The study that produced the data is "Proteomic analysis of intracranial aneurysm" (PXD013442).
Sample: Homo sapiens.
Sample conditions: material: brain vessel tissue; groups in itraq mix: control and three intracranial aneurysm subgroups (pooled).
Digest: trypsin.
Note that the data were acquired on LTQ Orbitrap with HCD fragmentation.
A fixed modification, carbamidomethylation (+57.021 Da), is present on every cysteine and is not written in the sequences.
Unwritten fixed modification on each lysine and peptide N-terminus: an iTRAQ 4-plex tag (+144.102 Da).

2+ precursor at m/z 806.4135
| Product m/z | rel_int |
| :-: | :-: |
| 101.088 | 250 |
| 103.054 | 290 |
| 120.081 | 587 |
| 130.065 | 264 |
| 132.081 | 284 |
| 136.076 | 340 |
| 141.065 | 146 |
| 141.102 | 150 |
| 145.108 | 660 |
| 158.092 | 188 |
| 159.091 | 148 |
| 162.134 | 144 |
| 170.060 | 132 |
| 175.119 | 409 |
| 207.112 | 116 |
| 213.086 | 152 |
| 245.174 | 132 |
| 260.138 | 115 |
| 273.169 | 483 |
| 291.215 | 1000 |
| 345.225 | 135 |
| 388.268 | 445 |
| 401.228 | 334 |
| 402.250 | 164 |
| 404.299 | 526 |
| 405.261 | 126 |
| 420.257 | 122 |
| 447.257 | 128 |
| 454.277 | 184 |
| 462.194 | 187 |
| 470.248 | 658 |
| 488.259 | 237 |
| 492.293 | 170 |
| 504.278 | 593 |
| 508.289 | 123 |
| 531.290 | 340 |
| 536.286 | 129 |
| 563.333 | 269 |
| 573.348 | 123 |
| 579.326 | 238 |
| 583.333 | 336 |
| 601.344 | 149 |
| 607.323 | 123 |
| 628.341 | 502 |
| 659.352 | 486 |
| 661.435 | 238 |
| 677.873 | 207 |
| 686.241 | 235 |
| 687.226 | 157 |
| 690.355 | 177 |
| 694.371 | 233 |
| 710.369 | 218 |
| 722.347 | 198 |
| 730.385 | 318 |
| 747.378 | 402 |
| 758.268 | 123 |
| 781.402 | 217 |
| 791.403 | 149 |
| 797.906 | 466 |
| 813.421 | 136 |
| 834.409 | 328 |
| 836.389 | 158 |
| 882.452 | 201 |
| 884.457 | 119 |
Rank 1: QQSLETAMSFVAR (confidence 99%)
Chemical formula: C66[13C]3H114N19[15N]O22S; Precursor error: -5.2 ppm; Backbone bonds with an ion: 11 of 12; Organism: Homo sapiens; Measured neutral mass: 1610.812 Da; Order not shown by the fragments: V11-A12
Peaks accounted for:
ion	m/z
imm F	120.081
whole tag	145.108
y1-NH3	158.092
y1	175.119
a1	245.174
b1	273.169
y3	345.225
b2	401.228
b3-H2O	470.248
b3	488.259
y4	492.293
a4	573.348
y5	579.326
b4-H2O	583.333
b4	601.344
y6	710.369
b5	730.385
y7	781.402
precursor-NH3 2+	797.906
b6-H2O	813.421
y8	882.452
b7-H2O	884.457